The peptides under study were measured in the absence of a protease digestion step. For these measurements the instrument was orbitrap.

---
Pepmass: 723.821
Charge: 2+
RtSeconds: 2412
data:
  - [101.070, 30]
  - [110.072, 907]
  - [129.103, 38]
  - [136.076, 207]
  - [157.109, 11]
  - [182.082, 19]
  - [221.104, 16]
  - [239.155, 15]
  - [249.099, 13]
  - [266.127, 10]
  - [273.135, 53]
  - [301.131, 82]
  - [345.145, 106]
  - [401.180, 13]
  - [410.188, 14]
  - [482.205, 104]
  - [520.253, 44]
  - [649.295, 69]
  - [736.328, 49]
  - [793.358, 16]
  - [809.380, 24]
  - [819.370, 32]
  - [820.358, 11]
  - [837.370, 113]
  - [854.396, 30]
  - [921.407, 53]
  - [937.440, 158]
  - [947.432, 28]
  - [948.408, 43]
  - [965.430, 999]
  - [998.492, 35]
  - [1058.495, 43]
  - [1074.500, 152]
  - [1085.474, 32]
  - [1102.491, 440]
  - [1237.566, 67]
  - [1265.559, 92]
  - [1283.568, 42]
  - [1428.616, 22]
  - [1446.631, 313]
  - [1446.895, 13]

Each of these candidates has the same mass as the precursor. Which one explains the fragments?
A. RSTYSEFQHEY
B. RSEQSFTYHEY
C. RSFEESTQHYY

C = RSFEESTQHYY. The number of matched b and y ions is 2 for A, 2 for B and 10 for C.

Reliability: 99%
Identified fragments: 965.430: b8 | 110.072: imm H | 1102.491: b9 | 1446.631: prec | 136.076: imm Y | 937.440: a8 | 1074.500: a9 | 837.370: b7 | 345.145: y2 | 482.205: y3 | 1265.559: b10 | 301.131: internal HY | 649.295: b5 | 1237.566: a10 | 273.135: internal HY-28 | 736.328: b6 | 520.253: b4 | 948.408: b8-17 | 1085.474: b9-17 | 819.370: b7-18 | 101.070: imm Q | 947.432: b8-18 | 809.380: a7 | 182.082: y1 | 410.188: b7-18^2 | 266.127: internal QH